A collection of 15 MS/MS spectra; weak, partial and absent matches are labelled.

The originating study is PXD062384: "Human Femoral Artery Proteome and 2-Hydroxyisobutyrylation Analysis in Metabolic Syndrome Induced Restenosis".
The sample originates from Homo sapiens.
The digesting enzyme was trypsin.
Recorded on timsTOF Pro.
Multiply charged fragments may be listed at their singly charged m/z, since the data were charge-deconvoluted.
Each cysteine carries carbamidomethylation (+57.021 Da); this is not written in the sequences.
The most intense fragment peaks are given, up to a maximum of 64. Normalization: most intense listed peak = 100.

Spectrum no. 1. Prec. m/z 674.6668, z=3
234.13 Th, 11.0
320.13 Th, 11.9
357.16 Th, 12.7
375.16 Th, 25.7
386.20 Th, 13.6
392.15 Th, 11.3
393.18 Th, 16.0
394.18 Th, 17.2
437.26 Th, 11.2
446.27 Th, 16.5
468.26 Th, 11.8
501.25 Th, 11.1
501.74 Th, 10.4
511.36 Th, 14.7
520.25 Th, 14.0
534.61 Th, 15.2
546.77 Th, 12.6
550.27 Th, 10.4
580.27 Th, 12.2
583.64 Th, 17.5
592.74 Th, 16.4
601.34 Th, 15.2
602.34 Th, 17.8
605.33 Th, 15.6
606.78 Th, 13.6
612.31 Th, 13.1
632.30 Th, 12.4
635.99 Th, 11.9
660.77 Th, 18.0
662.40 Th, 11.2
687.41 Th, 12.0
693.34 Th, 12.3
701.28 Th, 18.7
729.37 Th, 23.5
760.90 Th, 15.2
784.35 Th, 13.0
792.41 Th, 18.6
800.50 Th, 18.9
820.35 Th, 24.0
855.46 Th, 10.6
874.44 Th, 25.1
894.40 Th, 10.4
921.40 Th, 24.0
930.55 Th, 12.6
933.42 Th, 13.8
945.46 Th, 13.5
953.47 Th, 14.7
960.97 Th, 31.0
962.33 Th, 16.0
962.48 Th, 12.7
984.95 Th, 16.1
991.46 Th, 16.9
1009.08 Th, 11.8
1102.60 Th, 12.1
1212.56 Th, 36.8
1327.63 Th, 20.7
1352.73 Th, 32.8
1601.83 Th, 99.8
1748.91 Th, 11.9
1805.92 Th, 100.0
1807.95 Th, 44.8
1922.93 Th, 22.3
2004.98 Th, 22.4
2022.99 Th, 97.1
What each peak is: 601.34 is y5; 1601.83 is y13; 1748.91 is y14 +F; 583.64 is y14^3; 1805.92 is y15 +G; 960.97 is y16^2 +N(deam); 784.35 is b7; 921.40 is b8 +H; 792.41 is y13-H2O^2; 501.74 is b9-H2O^2; 320.13 is internal N(deam)GF
Possible sequences:
1. TN(deam)GFYSLHVQSWFGLHK 0.30
2. anything else 0.70

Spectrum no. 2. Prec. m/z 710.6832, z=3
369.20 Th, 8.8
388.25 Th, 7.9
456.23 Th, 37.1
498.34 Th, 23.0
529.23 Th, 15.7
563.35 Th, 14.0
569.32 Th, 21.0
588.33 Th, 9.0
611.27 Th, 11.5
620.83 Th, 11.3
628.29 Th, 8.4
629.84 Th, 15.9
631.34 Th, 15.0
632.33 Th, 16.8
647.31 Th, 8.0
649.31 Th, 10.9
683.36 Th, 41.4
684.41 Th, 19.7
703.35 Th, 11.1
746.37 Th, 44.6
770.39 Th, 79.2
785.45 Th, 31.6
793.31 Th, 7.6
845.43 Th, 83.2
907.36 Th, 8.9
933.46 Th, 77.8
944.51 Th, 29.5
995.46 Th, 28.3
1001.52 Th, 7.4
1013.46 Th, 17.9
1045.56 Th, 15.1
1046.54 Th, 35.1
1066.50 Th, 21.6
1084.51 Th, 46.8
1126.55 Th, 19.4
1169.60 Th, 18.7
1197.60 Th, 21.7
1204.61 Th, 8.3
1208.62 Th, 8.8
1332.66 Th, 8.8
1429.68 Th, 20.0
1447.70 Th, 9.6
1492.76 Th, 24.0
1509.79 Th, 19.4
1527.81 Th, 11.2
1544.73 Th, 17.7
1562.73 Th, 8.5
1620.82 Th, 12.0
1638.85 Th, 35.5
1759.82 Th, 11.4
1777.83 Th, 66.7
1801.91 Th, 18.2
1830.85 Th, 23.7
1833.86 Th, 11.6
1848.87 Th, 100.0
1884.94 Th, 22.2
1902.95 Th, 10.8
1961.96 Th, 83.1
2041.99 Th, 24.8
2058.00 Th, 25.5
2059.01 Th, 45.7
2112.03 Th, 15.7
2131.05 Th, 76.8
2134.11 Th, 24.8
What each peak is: 369.20 is y3 +GHR; 456.23 is y4 +S; 569.32 is y5 +L; 683.36 is y6 +N; 770.39 is y7 +S; 933.46 is y8 +Y; 1046.54 is y9 +L; 1204.61 is y11 +SA; 1777.83 is y16; 1848.87 is y17 +A; 1961.96 is y18 +L; 2059.01 is y19 +P; 1013.46 is b10; 1084.51 is b11 +A; 1197.60 is b12 +L; 1447.70 is b14 +YS; 1759.82 is y16-H2O; 1830.85 is y17-H2O; 2041.99 is y19-NH3; 995.46 is b10-H2O; 1066.50 is b11-H2O; 1429.68 is b14-H2O; 1169.60 is a12
Possible sequences:
1. APLASFN(deam)HSSALYSNLSGHR 0.85
2. anything else 0.15
Formula: C93H140N28O30
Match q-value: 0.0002
Taxon: Homo sapiens

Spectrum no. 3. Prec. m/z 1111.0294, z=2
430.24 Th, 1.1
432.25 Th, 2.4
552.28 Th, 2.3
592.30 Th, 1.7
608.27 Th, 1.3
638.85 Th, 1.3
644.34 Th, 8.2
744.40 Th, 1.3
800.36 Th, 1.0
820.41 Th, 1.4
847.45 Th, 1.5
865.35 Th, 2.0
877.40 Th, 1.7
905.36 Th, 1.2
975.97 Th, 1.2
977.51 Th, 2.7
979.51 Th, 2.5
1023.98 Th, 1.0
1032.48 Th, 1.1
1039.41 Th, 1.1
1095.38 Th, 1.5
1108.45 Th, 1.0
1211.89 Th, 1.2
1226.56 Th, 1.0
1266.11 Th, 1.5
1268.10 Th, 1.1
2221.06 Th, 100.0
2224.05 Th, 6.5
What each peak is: 432.25 is y4; 644.34 is y6 +PD; 977.51 is y9 +AYV; 1023.98 is b19^2; 2221.06 is parent
Possible sequences:
1. IQDNHDGTYTVAYVPDVTGR 0.85
2. anything else 0.15
Formula: C96H145N27O34
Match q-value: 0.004
Taxon: Homo sapiens

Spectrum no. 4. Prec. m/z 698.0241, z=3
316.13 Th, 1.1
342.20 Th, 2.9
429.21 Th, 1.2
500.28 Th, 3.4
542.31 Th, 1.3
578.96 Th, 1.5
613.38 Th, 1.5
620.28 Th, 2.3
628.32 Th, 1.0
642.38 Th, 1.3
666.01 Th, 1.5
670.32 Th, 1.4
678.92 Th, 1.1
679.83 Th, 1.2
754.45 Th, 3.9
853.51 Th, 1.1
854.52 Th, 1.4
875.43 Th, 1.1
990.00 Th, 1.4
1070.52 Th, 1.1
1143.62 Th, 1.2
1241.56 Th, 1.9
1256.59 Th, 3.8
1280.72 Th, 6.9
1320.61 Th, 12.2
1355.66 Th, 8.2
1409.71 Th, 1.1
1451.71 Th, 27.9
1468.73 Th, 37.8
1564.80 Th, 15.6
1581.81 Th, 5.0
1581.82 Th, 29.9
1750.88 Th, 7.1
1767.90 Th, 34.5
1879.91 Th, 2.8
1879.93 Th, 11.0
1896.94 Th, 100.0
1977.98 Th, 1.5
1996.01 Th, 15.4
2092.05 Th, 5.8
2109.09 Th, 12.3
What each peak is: no assignments
Possible sequences: no peptide assigned

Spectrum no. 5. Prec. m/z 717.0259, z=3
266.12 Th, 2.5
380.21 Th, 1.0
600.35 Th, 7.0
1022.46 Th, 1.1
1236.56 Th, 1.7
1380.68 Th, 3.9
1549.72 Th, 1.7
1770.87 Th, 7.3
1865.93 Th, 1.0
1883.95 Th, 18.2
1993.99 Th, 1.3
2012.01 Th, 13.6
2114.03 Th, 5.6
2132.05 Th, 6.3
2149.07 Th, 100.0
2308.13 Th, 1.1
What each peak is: 600.35 is y5; 1770.87 is y15; 1883.95 is y16 +L; 2012.01 is y17 +Q; 266.12 is b2 +HQ; 1022.46 is b8; 1549.72 is b13; 1865.93 is y16-H2O; 1993.99 is y17-H2O; 2149.07 is parent
Possible sequences:
1. HQLYIDETVNSNIPTNLR with a sodium ion in place of a proton (+21.982 Da) (unlocalised) 0.40
2. anything else 0.60

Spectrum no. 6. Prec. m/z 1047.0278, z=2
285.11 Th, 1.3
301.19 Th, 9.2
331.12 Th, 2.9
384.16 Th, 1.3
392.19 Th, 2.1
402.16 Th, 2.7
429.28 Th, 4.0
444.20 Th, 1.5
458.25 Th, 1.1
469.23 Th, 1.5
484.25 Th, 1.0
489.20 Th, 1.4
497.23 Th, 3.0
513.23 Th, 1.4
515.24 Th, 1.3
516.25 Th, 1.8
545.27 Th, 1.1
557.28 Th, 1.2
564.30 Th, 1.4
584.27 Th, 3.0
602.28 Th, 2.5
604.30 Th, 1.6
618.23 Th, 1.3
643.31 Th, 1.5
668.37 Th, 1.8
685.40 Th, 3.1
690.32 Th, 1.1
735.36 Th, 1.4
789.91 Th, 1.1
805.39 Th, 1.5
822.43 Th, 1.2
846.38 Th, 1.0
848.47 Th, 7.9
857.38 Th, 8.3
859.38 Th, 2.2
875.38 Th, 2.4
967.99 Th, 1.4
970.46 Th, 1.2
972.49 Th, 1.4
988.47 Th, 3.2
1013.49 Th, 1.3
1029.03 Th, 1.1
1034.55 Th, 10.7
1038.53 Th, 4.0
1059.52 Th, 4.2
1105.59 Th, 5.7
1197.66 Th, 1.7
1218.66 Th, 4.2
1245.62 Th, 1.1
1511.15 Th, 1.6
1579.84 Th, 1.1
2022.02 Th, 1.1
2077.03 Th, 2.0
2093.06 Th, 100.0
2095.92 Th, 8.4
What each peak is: 301.19 is y3 +PGK; 429.28 is y4 +K; 685.40 is y6 +QQ; 848.47 is y7 +Y; 1034.55 is y8 +W; 1105.59 is y9 +A; 1218.66 is y10 +L; 789.91 is y13^2 +SSW; 967.99 is y16^2 +QS(fo)I; 2022.02 is y17 +S; 402.16 is b4; 515.24 is b5 +I; 602.28 is b6 +S; 875.38 is b8 +SW; 988.47 is b9 +L; 1059.52 is b10 +A; 668.37 is y6-NH3; 384.16 is b4-H2O; 497.23 is b5-H2O; 584.27 is b6-H2O; 857.38 is b8-H2O; 970.46 is b9-H2O; 1038.53 is parent-NH3^2; 2093.06 is parent
Possible sequences:
1. ASQS(fo)ISSWLAWYQQKPGK 0.75
2. AS(fo)QSISSWLAWYQQKPGK 0.10
3. anything else 0.15
Too few site-determining ions to place the modification firmly.
Taxon: Homo sapiens

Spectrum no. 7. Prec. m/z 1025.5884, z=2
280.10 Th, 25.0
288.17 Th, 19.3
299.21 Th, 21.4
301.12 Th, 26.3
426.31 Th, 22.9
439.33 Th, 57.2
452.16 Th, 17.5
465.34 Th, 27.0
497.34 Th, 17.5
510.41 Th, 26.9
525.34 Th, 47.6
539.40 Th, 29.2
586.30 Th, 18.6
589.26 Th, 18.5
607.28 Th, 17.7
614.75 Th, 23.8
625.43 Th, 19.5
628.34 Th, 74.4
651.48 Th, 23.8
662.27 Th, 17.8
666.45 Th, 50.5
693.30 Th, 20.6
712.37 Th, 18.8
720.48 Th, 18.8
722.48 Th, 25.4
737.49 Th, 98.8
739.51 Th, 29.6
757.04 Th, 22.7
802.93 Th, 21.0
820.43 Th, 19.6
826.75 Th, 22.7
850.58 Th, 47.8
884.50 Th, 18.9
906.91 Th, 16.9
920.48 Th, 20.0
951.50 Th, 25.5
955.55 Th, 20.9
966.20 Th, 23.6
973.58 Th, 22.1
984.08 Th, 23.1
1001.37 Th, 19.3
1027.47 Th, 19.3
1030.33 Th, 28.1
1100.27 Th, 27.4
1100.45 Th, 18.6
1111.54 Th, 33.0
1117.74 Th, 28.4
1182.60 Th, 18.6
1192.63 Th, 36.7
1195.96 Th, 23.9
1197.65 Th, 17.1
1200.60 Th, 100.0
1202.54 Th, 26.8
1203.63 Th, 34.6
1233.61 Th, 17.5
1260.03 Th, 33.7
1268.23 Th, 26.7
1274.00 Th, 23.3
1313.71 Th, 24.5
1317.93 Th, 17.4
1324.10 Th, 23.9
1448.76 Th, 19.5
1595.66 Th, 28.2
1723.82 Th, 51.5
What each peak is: 628.34 is y5; 1200.60 is y10; 1313.71 is y11 +L; 439.33 is b4; 666.45 is b6 +VQ; 737.49 is b7 +A; 850.58 is b8 +L; 1182.60 is y10-H2O; 720.48 is b7-NH3
Possible sequences:
1. VLLLVQALPQISM(ox)PQEVR 0.50
2. VLLLVQALP(ox)QISMPQEVR 0.15
3. anything else 0.35
Too few site-determining ions to place the modification firmly.

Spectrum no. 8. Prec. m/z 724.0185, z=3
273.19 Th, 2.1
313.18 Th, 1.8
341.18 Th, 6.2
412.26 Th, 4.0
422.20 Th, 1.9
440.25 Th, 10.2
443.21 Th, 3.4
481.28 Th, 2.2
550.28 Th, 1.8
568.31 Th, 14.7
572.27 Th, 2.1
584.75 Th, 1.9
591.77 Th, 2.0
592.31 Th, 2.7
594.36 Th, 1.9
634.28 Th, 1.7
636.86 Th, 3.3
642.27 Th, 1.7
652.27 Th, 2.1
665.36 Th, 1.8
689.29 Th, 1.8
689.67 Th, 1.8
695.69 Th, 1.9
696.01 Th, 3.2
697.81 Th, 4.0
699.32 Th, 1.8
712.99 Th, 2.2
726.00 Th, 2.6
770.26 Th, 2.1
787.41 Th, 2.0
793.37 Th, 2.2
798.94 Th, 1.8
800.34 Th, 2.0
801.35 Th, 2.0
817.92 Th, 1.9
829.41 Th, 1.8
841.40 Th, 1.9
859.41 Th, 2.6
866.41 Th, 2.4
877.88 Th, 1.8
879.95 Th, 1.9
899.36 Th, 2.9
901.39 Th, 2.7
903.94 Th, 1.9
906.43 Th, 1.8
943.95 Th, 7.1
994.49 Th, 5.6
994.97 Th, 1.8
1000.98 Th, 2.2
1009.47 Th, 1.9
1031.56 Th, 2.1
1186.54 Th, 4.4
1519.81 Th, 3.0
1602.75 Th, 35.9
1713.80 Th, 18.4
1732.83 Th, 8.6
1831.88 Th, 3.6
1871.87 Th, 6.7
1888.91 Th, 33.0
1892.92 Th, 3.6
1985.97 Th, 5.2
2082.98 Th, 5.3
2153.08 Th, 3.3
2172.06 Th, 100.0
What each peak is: 422.20 is y4; 800.34 is y7 +FCA; 1602.75 is y14; 943.95 is y17^2 +GVQ; 1985.97 is y18 +V; 2082.98 is y19 +P; 341.18 is b4; 440.25 is b5 +V; 568.31 is b6 +Q; 665.36 is b7 +P; 793.37 is y14-NH3^2; 1713.80 is y15-NH3; 906.43 is y16-H2O^2; 866.41 is b16-NH3^2; 801.35 is y7+i
Possible sequences:
1. SPVGVQPILNEH(ox)T(-h2o)FCAGMSK 0.15
2. SPVGVQP(ox)ILNEHT(-h2o)FCAGMSK 0.10
3. SPVGVQPILNEHTFCAGM(ox)S(-h2o)K 0.05
4. anything else 0.70
Too few site-determining ions to place the modification firmly.

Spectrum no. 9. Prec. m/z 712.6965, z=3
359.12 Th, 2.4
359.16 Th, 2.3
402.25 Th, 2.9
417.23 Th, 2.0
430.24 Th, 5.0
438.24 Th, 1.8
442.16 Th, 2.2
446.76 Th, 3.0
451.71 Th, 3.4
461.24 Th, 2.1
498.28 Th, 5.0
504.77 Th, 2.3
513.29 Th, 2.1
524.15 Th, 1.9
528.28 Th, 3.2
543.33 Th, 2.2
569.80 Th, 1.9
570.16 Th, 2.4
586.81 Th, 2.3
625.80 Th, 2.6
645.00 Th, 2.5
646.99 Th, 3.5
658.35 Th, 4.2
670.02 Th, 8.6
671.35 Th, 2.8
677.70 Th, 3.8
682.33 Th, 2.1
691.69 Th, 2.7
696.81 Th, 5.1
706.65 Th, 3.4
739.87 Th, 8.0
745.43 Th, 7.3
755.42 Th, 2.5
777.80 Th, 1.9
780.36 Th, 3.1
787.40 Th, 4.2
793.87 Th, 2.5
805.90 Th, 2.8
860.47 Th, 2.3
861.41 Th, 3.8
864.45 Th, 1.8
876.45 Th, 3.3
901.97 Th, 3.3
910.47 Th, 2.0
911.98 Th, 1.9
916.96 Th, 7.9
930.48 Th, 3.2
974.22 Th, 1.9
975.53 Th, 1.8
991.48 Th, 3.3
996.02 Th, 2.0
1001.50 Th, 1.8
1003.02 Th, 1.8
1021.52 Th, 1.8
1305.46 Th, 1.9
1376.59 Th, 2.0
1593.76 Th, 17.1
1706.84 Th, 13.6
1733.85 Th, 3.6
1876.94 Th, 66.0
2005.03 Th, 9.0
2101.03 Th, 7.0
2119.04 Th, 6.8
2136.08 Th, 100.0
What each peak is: 745.43 is y6; 446.76 is y7^2 +F; 625.80 is y10^2 +N(deam)QD; 739.87 is y12^2 +EV; 1593.76 is y13 +D; 1706.84 is y14 +I; 910.47 is y15^2 +L; 1876.94 is y16 +G; 2005.03 is y17 +K; 1003.02 is y17^2; 430.24 is b4; 543.33 is b5 +I; 658.35 is b6 +D; 787.40 is b7 +E; 1001.50 is b9 +VN(deam); 438.24 is y7-NH3^2; 402.25 is a4; 2136.08 is parent; 359.12 is internal N(deam)QD; 498.28 is internal NRIN
Possible sequences:
1. MKGLIDEVN(deam)QDFTNRINK 0.85
2. MKGLIDEVNQ(deam)DFTNRINK 0.05
Too few site-determining ions to place the modification firmly.
Formula: C91H150N26O31S
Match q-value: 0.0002
Taxon: Homo sapiens

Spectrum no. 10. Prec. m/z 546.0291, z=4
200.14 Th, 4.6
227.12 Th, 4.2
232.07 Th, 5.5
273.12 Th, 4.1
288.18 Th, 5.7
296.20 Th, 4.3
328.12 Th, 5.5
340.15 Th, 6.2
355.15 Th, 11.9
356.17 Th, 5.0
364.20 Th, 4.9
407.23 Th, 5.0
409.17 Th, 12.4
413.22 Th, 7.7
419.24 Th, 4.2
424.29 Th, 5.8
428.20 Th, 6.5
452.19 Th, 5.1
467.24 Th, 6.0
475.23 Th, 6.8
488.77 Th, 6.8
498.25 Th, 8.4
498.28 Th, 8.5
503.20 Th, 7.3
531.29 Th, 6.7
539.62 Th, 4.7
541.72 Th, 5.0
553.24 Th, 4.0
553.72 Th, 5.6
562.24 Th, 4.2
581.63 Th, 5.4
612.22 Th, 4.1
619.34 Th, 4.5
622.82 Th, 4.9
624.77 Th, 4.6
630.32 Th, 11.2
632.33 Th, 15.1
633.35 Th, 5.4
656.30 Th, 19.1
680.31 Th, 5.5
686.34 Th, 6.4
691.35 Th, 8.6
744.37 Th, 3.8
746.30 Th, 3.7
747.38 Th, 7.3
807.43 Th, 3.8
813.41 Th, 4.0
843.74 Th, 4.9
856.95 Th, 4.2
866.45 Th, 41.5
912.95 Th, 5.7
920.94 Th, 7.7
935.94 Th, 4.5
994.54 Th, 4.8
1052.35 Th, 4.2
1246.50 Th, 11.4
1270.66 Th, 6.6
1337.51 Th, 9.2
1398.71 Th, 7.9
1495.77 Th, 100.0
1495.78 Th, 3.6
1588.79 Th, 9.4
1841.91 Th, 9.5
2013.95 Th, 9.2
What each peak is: 498.25 is y4; 656.30 is y6 +GT; 866.45 is y8 +PI; 994.54 is y9 +K; 1270.66 is y11 +EF; 1398.71 is y12 +Q; 1495.77 is y13 +P; 920.94 is y16^2 +ESE; 686.34 is b6; 273.12 is y2-NH3; 488.77 is y9-H2O^2; 691.35 is y12-NH3^2; 200.14 is a2; 630.32 is internal PQEFK
Possible sequences:
1. INLESEPQEFKPIGTAHN(deam)R 0.85
2. anything else 0.15
Formula: C95H149N27O32
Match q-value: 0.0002

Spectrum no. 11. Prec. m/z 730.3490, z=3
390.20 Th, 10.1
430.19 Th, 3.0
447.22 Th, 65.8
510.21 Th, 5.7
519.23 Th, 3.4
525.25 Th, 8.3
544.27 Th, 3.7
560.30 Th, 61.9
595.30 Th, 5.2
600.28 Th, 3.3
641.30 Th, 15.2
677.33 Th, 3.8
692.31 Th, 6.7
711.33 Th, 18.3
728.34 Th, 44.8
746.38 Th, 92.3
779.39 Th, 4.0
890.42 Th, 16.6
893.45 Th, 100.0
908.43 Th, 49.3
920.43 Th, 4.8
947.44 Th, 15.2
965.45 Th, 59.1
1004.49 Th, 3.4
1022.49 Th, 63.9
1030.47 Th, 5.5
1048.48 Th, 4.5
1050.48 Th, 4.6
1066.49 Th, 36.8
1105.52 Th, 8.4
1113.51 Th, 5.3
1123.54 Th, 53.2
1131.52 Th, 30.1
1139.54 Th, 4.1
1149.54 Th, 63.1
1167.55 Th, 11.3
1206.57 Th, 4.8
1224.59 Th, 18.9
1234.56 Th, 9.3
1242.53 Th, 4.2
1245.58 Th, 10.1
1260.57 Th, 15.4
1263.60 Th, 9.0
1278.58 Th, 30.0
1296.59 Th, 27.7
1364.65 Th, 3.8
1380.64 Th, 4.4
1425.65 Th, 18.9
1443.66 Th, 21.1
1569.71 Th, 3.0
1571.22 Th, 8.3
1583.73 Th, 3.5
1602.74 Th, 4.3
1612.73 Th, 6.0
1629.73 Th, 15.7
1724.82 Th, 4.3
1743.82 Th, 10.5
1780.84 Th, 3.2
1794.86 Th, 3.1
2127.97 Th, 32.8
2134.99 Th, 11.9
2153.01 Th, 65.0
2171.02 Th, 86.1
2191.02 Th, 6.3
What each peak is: 390.20 is y3 +NEK; 447.22 is y4 +G; 560.30 is y5 +L; 746.38 is y6 +W; 893.45 is y7 +F; 1022.49 is y8 +E; 1123.54 is y9 +T; 1224.59 is y10 +T; 1364.65 is y12 +T(-h2o)G; 641.30 is b6; 728.34 is b7 +S; 908.43 is b9 +PT(-h2o); 965.45 is b10 +G; 1066.49 is b11 +T; 1167.55 is b12 +T; 1296.59 is b13 +E; 1443.66 is b14 +F; 1629.73 is b15 +W; 430.19 is y4-NH3; 1004.49 is y8-H2O; 1105.52 is y9-H2O; 1206.57 is y10-H2O; 1263.60 is y11-H2O; 510.21 is b5-H2O; 890.42 is b9-H2O; 947.44 is b10-H2O; 1048.48 is b11-H2O; 1149.54 is b12-H2O; 1278.58 is b13-H2O; 1425.65 is b14-H2O; 1724.82 is b16-H2O
Possible sequences:
1. EGFGHLSPT(-h2o)GTTEFWLGNEK 0.80
2. EGFGHLS(-h2o)PTGTTEFWLGNEK 0.10
3. anything else 0.10
Too few site-determining ions to place the modification firmly.
Taxon: Homo sapiens

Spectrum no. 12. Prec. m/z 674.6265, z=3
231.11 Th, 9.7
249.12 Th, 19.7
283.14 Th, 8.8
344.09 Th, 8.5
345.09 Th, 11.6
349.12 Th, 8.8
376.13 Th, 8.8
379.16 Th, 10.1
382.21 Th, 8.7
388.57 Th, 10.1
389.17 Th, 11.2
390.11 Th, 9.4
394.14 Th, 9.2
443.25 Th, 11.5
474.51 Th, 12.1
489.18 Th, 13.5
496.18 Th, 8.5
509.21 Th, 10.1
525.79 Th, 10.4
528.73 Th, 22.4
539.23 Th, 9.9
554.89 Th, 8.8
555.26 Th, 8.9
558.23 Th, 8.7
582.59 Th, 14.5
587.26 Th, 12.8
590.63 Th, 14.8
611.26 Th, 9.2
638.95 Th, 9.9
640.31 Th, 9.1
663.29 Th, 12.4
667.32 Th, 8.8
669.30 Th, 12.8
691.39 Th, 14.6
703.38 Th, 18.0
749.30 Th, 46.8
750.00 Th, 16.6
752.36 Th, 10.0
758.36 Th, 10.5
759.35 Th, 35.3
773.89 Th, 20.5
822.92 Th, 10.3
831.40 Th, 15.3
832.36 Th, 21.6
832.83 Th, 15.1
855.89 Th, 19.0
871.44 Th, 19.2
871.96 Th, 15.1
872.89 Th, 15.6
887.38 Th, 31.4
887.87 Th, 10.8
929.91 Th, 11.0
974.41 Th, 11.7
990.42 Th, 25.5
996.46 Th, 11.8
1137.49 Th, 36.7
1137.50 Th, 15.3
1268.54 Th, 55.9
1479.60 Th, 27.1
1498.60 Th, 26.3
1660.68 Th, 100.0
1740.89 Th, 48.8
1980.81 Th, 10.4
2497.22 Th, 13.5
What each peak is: 555.26 is y5; 759.35 is y7 +GF; 990.42 is y9 +CA; 1137.49 is y10 +F; 1268.54 is y11 +M; 749.30 is y13^2 +N(deam)N; 1660.68 is y14 +Y; 887.38 is y15^2 +I; 249.12 is b2 +FT; 1479.60 is y13-H2O; 231.11 is b2-H2O
Possible sequences:
1. FTIYN(deam)NMFCAGFHEGGR 0.60
2. FTIYNN(deam)MFCAGFHEGGR 0.40
Too few site-determining ions to place the modification firmly.
Taxon: Homo sapiens

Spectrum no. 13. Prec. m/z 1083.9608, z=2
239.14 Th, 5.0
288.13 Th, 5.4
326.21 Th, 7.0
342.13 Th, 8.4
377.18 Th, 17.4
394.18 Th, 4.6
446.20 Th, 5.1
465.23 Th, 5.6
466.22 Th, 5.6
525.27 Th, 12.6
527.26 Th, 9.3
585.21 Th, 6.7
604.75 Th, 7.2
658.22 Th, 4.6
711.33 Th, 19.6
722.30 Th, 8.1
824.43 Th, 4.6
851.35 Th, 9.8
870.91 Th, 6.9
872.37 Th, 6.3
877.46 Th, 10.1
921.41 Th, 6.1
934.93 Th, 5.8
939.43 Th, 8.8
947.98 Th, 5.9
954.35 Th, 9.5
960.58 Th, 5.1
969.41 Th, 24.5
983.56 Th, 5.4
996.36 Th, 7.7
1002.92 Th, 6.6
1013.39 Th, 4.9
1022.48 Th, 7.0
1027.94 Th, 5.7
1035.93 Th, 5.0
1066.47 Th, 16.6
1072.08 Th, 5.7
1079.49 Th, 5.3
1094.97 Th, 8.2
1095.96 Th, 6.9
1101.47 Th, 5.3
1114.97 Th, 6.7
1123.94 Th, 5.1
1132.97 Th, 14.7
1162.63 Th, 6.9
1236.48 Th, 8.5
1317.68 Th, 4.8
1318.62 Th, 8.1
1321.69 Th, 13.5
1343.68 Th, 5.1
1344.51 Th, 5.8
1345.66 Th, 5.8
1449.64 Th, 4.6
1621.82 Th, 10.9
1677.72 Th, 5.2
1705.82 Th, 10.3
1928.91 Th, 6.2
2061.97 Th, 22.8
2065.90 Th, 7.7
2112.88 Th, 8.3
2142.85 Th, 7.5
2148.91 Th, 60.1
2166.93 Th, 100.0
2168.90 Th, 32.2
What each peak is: 525.27 is y4; 711.33 is y6 +DA; 824.43 is y7 +L; 939.43 is y8 +D; 969.41 is y16^2; 2065.90 is y17 +Q; 377.18 is b3 +TQF; 1013.39 is b8; 996.36 is b8-NH3; 2166.93 is parent
Possible sequences:
1. TQFNN(deam)N(deam)EYSQDLDAYNTK 0.30
2. TQFN(deam)NN(deam)EYSQDLDAYNTK 0.25
3. TQFN(deam)N(deam)NEYSQDLDAYNTK 0.20
4. anything else 0.25
Too few site-determining ions to place the modification firmly.

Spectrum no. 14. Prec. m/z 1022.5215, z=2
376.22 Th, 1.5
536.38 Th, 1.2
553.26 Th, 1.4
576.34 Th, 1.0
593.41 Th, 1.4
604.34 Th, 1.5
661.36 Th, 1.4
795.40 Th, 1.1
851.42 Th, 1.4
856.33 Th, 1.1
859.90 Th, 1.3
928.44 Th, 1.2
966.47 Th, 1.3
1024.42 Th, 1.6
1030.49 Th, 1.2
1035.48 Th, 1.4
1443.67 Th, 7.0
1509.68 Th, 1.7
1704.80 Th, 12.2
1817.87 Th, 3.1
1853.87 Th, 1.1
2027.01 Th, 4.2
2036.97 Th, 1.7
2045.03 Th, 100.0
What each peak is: 553.26 is y4; 795.40 is y6 +LE; 1704.80 is y16; 1817.87 is y17 +L; 536.38 is b5; 593.41 is b6 +G
Possible sequences:
1. LILPVGPAGGN(deam)QMLEQYDK 0.60
2. LILPVGPAGGNQ(deam)MLEQYDK 0.25
3. anything else 0.15
Too few site-determining ions to place the modification firmly.
Taxon: Homo sapiens

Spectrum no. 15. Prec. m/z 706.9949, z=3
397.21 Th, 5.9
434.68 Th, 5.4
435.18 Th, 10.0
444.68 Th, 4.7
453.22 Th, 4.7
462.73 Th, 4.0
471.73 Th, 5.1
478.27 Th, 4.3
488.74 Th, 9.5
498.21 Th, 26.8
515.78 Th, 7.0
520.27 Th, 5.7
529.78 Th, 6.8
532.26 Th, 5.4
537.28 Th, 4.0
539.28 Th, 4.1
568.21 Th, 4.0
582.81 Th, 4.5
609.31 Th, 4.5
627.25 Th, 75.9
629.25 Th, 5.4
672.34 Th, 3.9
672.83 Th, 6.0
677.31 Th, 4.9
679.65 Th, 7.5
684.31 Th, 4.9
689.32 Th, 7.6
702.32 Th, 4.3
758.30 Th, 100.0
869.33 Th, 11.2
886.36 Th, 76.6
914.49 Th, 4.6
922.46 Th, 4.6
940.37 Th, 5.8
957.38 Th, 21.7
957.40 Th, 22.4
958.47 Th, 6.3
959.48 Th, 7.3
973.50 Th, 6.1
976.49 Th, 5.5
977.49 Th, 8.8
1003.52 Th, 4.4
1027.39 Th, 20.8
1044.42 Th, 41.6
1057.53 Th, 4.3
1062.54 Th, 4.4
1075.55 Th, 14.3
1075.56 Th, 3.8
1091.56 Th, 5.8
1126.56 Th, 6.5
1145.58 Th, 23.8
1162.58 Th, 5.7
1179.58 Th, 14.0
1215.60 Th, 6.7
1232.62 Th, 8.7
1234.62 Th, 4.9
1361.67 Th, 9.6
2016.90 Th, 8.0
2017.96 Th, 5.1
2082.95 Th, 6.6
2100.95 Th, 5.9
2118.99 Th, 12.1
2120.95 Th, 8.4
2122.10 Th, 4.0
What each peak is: 498.21 is y3 +YCR; 627.25 is y4 +E; 758.30 is y5 +M; 886.36 is y6 +Q; 957.40 is y7 +A; 1044.42 is y8 +S; 976.49 is b7; 488.74 is b7^2; 1075.55 is b8 +V; 1162.58 is b9 +S; 1361.67 is b11 +AQ; 869.33 is y6-NH3; 434.68 is y6-H2O^2; 435.18 is y6-NH3^2; 940.37 is y7-NH3; 1027.39 is y8-NH3; 958.47 is b7-H2O; 1057.53 is b8-H2O; 1145.58 is b9-NH3; 1215.60 is b10-H2O; 672.34 is b11-H2O^2; 672.83 is b11-NH3^2; 959.48 is b7-H2O+i
Possible sequences:
1. IQK(hex)LESDVSAQMEYCR 0.30
2. anything else 0.70